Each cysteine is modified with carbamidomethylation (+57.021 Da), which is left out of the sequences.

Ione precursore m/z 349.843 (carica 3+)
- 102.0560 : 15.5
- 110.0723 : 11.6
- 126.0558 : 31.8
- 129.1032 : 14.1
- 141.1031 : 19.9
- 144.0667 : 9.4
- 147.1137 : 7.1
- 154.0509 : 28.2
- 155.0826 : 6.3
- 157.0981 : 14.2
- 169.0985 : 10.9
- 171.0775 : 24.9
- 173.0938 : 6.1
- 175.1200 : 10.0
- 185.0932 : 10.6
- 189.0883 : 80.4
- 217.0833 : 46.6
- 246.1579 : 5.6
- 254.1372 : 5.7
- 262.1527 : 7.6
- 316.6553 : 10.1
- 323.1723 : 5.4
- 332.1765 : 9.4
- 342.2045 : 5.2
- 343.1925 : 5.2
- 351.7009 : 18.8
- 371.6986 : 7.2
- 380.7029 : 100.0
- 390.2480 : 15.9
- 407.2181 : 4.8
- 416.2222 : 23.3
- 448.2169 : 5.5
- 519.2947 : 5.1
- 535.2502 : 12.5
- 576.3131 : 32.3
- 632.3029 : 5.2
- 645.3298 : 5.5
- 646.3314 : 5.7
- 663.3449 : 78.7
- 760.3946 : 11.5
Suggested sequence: SEAPSGESRK - firm, 99%
Modified residues: none | Matched intensity: 71% | Bonds covered: 7 of 9 | Residues the ladder does not order: S1-E2, S8-R9
Annotated peaks: 380.70 (y7++), 189.09 (a2+), 663.34 (y6+), 217.08 (b2+), 576.31 (y5+), 416.22 (y8++), 141.10 (int. AP-CO), 390.25 (y3+), 102.06 (Imm-E), 157.10 (int. PS-CO), 129.10 (y1-H2O+), 760.39 (y7+), 169.10 (int. AP), 185.09 (int. PS), 332.18 (y6++), 371.70 (y7-H2O++), 147.11 (y1+), 254.14 (y7+++), 645.33 (y6-H2O+), 323.17 (y6-H2O++), 519.29 (y4+), 407.22 (y8-H2O++)

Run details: The biological material was derived from Homo sapiens. Experimental condition: material: cell line; strain: IOSE397. Digestion of the proteins employed trypsin. These are HCD spectra.